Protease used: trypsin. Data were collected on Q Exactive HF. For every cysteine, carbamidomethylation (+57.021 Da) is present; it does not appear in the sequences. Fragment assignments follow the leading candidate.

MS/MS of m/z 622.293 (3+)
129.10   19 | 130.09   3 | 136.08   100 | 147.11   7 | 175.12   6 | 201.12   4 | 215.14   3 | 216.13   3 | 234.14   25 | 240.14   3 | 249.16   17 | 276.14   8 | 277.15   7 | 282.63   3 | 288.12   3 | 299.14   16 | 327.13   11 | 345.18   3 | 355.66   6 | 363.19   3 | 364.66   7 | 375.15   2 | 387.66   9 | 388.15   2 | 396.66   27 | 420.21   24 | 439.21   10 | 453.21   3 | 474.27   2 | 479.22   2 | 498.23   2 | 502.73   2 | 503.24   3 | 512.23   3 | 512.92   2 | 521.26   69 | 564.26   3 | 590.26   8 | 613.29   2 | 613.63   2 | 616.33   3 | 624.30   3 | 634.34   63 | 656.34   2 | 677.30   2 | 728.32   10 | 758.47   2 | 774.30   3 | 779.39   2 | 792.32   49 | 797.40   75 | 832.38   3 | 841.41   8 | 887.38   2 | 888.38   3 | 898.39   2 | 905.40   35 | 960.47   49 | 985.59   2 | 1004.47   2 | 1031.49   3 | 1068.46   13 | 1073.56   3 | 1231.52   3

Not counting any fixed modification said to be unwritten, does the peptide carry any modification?
Yes. What should be reported: oxidation on M1.

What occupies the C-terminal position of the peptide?
Residue: lysine (K).

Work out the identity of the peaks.
129.10: y1-H2O+; 130.09: y1-NH3+; 136.08: immonium Y; 147.11: y1+; 215.14: internal-IT; 216.13: y2-H2O+; 234.14: y2+; 249.16: internal-IY-CO; 276.14: b2+; 277.15: internal-IY; 288.12: internal-TGE; 299.14: internal-YY-CO; 327.13: internal-YY; 345.18: y3-H2O+; 363.19: y3+; 375.15: internal-TGES; 387.66: b7-H2O++; 388.15: b3-NH3+; 396.66: b7++; 420.21: y4+; 453.21: b8++; 503.24: y5-H2O+; 521.26: y5+; 590.26: b5+; 616.33: y6-H2O+; 634.34: y6+; 677.30: b6+; 728.32: b7-CH4SO+; 774.30: b7-H2O+; 779.39: y7-H2O+; 792.32: b7+; 797.40: y7+; 841.41: b8-CH4SO+; 888.38: b8-NH3+; 905.40: b8+; 960.47: y8+; 1004.47: b9-CH4SO+; 1068.46: b9+

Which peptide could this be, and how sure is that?
M[+15.9949]KEGQSDIYYITGESK 99%